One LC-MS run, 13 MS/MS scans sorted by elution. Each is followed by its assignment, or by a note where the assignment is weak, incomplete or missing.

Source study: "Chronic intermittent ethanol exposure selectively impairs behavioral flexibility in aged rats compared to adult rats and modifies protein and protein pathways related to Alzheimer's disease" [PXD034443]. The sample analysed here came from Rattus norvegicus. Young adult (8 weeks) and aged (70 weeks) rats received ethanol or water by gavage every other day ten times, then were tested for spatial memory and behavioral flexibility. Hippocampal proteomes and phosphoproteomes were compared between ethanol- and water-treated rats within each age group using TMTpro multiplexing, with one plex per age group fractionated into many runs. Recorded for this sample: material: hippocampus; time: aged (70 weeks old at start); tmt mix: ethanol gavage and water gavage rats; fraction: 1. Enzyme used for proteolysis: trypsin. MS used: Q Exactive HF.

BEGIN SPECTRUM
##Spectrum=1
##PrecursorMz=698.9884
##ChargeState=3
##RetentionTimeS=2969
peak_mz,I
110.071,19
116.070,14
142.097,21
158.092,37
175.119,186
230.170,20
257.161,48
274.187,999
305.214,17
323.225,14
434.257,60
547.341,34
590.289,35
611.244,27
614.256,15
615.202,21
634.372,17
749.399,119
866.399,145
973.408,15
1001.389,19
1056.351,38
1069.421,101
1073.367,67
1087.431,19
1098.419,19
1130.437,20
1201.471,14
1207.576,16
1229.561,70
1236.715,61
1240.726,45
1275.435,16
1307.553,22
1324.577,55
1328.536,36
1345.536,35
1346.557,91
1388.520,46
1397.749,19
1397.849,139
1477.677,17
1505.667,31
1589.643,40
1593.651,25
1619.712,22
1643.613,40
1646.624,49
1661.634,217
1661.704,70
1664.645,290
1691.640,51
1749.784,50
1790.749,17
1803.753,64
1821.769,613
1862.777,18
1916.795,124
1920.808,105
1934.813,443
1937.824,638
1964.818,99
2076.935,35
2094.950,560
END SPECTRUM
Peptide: [TMTpro]-ELSDQAGSDFENSDVR with a sodium ion in place of a proton (+21.982 Da) (unlocalised)
Assignment confidence: 0.90
Could also be: none close
Marked peaks:
y1+ +R: 175.119
y2+ +V: 274.187
y5+ +NSD: 590.289
y7+ +FE: 866.399
y12+: 1346.557
y15+ +LSD: 1661.704
b1+ +[TMTpro]-E: 434.257
b2+ +L: 547.341
b3+ +S: 634.372
b4+ +D: 749.399
b9+: 1229.561
b11+ +FE: 1505.667
b12+ +N: 1619.712
b14+ +SD: 1821.769
y1-NH3+: 158.092
y2-NH3+: 257.161
y10-NH3+: 1130.437
y11-NH3+: 1201.471
y12-H2O+: 1328.536
b14-H2O+: 1803.753
a11+: 1477.677
prec+: 2094.950
cleaved tag: 305.214

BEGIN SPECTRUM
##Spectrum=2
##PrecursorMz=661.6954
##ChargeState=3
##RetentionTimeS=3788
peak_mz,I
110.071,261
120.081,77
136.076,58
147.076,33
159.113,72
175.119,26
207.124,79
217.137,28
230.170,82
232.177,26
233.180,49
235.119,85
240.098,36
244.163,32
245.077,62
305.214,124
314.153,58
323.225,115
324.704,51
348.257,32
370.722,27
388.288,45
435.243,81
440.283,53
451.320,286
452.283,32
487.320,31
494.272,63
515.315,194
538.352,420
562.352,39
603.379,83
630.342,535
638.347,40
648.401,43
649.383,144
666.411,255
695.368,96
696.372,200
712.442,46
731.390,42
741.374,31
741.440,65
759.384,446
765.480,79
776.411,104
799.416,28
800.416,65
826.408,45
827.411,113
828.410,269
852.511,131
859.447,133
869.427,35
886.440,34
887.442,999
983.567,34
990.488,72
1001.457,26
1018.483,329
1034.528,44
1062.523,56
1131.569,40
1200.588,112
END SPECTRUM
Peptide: [TMTpro]-E[Dehydrated]VDEQMLSVQSK[TMTpro]
Assignment confidence: 0.85
Could also be: other (0.15)
Marked peaks:
y1+ +K[TMTpro]: 451.320
y2+ +S: 538.352
y3+ +Q: 666.411
y4+ +V: 765.480
y5+ +S: 852.511
b2+ +[TMTpro]-E[Dehydrated]V: 515.315
b3+ +D: 630.342
b4+ +E: 759.384
b5+ +Q: 887.442
b6+ +M: 1018.483
b7+ +L: 1131.569
y3-H2O+: 648.401
y3-NH3+: 649.383
y3-H2O++: 324.704
b4-H2O+: 741.374
b5-H2O+: 869.427
b6-NH3+: 1001.457
b8-H2O+: 1200.588
a2+: 487.320
a4+: 731.390
a5+: 859.447
a6+: 990.488
DE internal: 245.077
cleaved tag: 305.214

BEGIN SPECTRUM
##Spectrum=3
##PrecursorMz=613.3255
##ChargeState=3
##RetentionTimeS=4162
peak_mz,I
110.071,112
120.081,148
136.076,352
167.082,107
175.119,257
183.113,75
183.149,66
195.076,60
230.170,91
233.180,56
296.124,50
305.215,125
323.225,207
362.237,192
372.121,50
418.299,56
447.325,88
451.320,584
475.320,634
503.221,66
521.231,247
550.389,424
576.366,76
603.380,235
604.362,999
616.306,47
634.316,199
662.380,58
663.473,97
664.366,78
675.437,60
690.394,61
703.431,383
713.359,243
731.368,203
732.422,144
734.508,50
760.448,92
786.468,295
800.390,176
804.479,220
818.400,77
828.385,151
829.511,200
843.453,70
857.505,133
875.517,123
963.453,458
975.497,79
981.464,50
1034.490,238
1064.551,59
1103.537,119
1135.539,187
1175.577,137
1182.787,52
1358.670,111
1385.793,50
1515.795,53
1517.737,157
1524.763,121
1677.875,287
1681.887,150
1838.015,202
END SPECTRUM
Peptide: [TMTpro]-GLEVTAYS[Dehydrated]PLGSSDR
Assignment confidence: 0.85
Could also be: other (0.15)
Marked peaks:
y1+ +R: 175.119
y5+: 521.231
y6+ +L: 634.316
y7+ +P: 731.368
y8+ +S[Dehydrated]: 800.390
y9+ +Y: 963.453
y10+ +A: 1034.490
y11+ +T: 1135.539
b1+ +[TMTpro]-G: 362.237
b2+ +L: 475.320
b3+ +E: 604.362
b4+ +V: 703.431
b5+ +T: 804.479
b6+ +A: 875.517
y5-H2O+: 503.221
y6-H2O+: 616.306
y7-H2O+: 713.359
b5-H2O+: 786.468
b6-H2O+: 857.505
a2+: 447.325
a3+: 576.366
a4+: 675.437
S[Dehydrated]P internal: 167.082
immonium Y: 136.076
cleaved tag: 305.215

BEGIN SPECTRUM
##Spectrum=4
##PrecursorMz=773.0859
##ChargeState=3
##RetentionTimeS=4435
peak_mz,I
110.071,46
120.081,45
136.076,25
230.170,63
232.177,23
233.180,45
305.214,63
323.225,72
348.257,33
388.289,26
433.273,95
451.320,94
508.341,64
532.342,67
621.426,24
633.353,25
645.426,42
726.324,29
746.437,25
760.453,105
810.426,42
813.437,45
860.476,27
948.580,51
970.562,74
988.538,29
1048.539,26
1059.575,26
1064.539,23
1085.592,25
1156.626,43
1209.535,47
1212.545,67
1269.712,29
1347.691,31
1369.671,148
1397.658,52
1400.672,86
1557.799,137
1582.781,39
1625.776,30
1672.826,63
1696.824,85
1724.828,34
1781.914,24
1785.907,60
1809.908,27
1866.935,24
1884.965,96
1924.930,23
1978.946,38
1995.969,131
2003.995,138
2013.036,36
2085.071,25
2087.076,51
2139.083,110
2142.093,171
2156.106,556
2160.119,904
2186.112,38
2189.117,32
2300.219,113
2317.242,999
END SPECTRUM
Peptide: [TMTpro]-QVIDC[Carbamidomethyl]QLADVNNLGK[TMTpro] + a sodium ion in place of a proton (+21.982 Da) (site open)
Assignment confidence: 0.90
Could also be: none close
Marked peaks:
y1+ +K[TMTpro]: 451.320
y2+ +G: 508.341
y3+ +L: 621.426
y6+ +VNN: 948.580
y7+ +D[Cation:Na]: 1085.592
y8+ +A: 1156.626
y9+ +L: 1269.712
y11+ +C[Carbamidomethyl]Q: 1557.799
y12+ +D: 1672.826
y13+ +I: 1785.907
y14+ +V: 1884.965
b1+ +[TMTpro]-Q: 433.273
b2+ +V: 532.342
b3+ +I: 645.426
b4+ +D: 760.453
b6+ +C[Carbamidomethyl]Q: 1048.539
b9+ +LAD[Cation:Na]: 1369.671
b11+ +VN: 1582.781
b12+ +N: 1696.824
b13+ +L: 1809.908
b14+ +G: 1866.935
a13+: 1781.914
prec+: 2317.242
cleaved tag: 305.214

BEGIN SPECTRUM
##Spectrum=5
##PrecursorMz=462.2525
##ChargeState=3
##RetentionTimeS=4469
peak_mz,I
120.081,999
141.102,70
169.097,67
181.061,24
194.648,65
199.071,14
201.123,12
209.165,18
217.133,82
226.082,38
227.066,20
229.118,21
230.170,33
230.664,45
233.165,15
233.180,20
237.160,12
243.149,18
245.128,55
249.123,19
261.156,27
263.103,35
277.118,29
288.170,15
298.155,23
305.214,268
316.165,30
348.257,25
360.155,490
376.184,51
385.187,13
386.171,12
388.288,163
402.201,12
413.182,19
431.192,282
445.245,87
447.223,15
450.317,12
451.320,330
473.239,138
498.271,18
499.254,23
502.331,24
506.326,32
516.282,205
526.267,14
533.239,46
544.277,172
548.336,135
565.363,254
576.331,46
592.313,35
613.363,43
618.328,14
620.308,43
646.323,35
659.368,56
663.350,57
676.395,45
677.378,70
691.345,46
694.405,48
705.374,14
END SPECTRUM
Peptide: APFDLFENK[TMTpro]
Assignment confidence: 0.99
Could also be: none close
Marked peaks:
y1+ +K[TMTpro]: 451.320
y2+ +N: 565.363
y3+ +E: 694.405
b2+ +AP: 169.097
b3+ +F: 316.165
b4+ +D: 431.192
b5+ +L: 544.277
b6+ +F: 691.345
y2-NH3+: 548.336
y3-H2O+: 676.395
y3-NH3+: 677.378
b3-H2O+: 298.155
b4-H2O+: 413.182
b5-H2O+: 526.267
a2+: 141.102
a3+: 288.170
a5+: 516.282
a6+: 663.350
DL-CO internal: 201.123
PF-CO internal: 217.133
DL internal: 229.118
PF internal: 245.128
FE-CO internal: 249.123
FD internal: 263.103
FE internal: 277.118
PFD internal: 360.155
FDL internal: 376.184
PFDL internal: 473.239
PFDLF internal: 620.308
immonium F: 120.081
cleaved tag: 305.214

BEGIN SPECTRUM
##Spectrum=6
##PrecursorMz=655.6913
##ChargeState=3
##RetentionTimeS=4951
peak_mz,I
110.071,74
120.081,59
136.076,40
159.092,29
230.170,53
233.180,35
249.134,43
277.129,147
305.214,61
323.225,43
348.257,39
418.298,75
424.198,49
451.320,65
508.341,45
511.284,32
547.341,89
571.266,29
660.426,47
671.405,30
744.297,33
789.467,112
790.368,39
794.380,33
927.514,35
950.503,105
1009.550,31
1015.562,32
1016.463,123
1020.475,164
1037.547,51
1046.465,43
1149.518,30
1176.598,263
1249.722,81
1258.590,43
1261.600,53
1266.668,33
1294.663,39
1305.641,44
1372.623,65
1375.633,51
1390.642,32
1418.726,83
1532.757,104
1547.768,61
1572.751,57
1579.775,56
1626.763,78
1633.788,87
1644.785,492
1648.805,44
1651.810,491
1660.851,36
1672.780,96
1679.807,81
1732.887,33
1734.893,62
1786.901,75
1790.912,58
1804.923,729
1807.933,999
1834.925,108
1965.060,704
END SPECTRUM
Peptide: no peptide assigned

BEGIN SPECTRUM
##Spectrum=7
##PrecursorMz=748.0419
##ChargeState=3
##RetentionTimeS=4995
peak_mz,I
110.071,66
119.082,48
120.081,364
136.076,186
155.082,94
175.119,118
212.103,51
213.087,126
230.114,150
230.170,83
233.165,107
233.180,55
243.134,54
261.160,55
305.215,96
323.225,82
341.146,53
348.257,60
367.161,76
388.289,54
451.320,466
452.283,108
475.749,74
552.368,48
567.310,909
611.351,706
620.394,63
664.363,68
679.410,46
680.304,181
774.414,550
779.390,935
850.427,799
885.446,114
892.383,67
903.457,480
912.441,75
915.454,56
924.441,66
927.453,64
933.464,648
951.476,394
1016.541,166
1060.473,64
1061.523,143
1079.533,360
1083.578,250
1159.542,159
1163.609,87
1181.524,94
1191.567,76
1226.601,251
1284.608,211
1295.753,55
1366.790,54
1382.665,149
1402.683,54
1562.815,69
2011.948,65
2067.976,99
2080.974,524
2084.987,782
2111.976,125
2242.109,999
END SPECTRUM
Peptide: [TMTpro]-GFIGPGIDVPAPDMSTGER with a sodium ion in place of a proton (+21.982 Da); the site is not settled
Assignment confidence: 0.40
Could also be: other (0.60)
Marked peaks:
y1+ +R: 175.119
y6+: 680.304
y8+ +PD: 892.383
y10+ +PA: 1060.473
y11+ +V: 1159.542
b4+: 679.410
b8+: 1083.578
b13+: 1562.815
prec+: 2242.109
immonium F: 120.081
cleaved tag: 305.215

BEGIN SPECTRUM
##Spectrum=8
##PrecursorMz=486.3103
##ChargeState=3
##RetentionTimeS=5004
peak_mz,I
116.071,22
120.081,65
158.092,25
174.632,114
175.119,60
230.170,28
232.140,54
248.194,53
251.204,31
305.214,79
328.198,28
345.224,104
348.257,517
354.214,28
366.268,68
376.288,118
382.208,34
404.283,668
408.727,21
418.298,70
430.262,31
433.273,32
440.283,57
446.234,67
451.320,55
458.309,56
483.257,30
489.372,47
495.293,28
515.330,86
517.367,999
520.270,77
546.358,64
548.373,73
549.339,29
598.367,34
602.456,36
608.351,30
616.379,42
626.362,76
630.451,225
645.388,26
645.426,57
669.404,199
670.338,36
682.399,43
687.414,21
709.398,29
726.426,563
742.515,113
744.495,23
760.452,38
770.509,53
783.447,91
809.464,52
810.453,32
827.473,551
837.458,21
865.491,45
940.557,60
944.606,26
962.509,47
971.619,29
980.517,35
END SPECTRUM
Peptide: unknown

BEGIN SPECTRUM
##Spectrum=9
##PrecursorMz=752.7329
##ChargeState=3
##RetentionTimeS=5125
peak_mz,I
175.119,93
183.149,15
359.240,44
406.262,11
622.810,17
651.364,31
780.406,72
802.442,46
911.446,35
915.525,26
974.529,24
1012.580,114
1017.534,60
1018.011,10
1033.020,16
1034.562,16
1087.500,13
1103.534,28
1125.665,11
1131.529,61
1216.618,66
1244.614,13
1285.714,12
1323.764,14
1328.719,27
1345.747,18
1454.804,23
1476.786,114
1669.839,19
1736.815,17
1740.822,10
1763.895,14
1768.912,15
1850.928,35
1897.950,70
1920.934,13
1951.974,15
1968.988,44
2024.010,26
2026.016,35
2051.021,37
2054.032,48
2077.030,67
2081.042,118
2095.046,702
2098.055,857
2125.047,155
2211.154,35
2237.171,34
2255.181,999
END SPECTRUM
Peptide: no peptide assigned

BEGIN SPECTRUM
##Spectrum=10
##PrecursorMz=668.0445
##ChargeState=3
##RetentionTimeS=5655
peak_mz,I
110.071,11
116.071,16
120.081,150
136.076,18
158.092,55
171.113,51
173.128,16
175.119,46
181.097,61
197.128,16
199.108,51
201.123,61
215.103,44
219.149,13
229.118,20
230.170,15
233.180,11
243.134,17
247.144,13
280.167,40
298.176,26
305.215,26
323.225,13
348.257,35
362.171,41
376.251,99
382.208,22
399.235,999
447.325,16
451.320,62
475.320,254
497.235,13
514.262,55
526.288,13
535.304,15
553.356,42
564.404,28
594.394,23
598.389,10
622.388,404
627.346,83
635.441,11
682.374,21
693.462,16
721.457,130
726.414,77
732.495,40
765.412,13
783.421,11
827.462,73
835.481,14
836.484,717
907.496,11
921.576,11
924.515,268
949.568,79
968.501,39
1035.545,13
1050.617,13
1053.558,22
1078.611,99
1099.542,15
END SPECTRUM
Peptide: [TMTpro]-AVFVDLEPTVIDE[Dehydrated]IR
Assignment confidence: 0.85
Could also be: other (0.15)
Marked peaks:
y1+ +R: 175.119
y3+ +E[Dehydrated]I: 399.235
y4+ +D: 514.262
y5+ +I: 627.346
y6+ +V: 726.414
y7+ +T: 827.462
y8+ +P: 924.515
y9+ +E: 1053.558
b1+ +[TMTpro]-A: 376.251
b2+ +V: 475.320
b3+ +F: 622.388
b4+ +V: 721.457
b5+ +D: 836.484
b6+ +L: 949.568
b7+ +E: 1078.611
y1-NH3+: 158.092
y3-NH3+: 382.208
y4-NH3+: 497.235
y8-NH3+: 907.496
y9-H2O+: 1035.545
a1+: 348.257
a2+: 447.325
a3+: 594.394
a4+: 693.462
a6+: 921.576
a7+: 1050.617
PT-CO internal: 171.113
TV-CO internal: 173.128
PT-H2O internal: 181.097
PT internal: 199.108
TV internal: 201.123
VD internal: 215.103
VF-CO internal: 219.149
DL internal: 229.118
LE internal: 243.134
VF internal: 247.144
PTV-H2O internal: 280.167
PTV internal: 298.176
FVD internal: 362.171
PTVID internal: 526.288
immonium F: 120.081
cleaved tag: 305.215

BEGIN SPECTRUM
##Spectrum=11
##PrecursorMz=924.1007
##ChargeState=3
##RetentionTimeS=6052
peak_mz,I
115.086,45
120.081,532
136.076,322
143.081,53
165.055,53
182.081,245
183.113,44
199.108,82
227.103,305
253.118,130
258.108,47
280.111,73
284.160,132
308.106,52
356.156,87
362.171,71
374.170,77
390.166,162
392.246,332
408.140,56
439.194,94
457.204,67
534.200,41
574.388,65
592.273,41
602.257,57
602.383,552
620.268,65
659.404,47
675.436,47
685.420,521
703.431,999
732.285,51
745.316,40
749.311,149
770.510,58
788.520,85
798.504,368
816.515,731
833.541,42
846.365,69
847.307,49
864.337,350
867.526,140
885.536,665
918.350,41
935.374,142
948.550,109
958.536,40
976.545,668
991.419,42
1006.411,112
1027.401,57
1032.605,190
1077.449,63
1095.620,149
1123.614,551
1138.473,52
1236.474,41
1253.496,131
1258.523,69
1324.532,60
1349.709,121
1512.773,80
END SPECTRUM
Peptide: [TMTpro]-SPLTIC[Carbamidomethyl]FPEYPGSNTYEDAAAY
Assignment confidence: 0.90
Could also be: none close
Marked peaks:
y1+ +Y: 182.081
y2+ +A: 253.118
y12+: 1258.523
b1+ +[TMTpro]-S: 392.246
b3+ +PL: 602.383
b4+ +T: 703.431
b5+ +I: 816.515
b6+ +C[Carbamidomethyl]: 976.545
b7+ +F: 1123.614
b9+ +PE: 1349.709
b10+ +Y: 1512.773
b4-H2O+: 685.420
b5-H2O+: 798.504
b6-H2O+: 958.536
a3+: 574.388
a4+: 675.436
a5+: 788.520
a6+: 948.550
a7+: 1095.620
AA-CO internal: 115.086
AA internal: 143.081
PE-CO internal: 199.108
PE internal: 227.103
DAA internal: 258.108
C[Carbamidomethyl]F-CO internal: 280.111
C[Carbamidomethyl]F internal: 308.106
PGSN internal: 356.156
FPE internal: 374.170
PEY internal: 390.166
YED internal: 408.140
PGSNT internal: 457.204
C[Carbamidomethyl]FPE internal: 534.200
PGSNTY internal: 620.268
immonium F: 120.081
immonium Y: 136.076

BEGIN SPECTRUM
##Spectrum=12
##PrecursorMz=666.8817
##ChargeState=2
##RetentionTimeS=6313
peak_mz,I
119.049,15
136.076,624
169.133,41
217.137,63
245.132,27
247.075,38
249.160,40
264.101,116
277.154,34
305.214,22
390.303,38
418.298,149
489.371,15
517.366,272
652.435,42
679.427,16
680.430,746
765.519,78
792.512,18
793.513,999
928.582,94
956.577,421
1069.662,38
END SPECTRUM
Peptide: [TMTpro]-LVYLYLMN
Assignment confidence: 0.99
Could also be: none close
Marked peaks:
y2+ +MN: 264.101
b1+ +[TMTpro]-L: 418.298
b2+ +V: 517.366
b3+ +Y: 680.430
b4+ +L: 793.513
b5+ +Y: 956.577
b6+ +L: 1069.662
y2-NH3+: 247.075
a1+: 390.303
a2+: 489.371
a3+: 652.435
a4+: 765.519
a5+: 928.582
LM-CO internal: 217.137
LM internal: 245.132
YL-CO internal: 249.160
YL internal: 277.154
immonium Y: 136.076
cleaved tag: 305.214

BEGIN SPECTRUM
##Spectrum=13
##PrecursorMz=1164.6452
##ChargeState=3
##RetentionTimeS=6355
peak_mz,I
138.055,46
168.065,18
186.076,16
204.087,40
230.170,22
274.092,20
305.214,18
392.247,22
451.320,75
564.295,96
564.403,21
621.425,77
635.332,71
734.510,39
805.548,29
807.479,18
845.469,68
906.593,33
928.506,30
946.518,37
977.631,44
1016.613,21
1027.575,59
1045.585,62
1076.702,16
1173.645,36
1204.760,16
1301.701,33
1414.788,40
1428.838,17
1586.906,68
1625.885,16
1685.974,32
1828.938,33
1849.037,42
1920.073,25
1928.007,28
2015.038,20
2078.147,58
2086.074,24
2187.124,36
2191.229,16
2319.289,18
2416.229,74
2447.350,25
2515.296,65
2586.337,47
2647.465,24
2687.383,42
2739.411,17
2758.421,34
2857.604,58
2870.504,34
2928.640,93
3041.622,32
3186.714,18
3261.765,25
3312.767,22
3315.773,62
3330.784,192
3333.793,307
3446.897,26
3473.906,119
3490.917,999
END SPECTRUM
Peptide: none found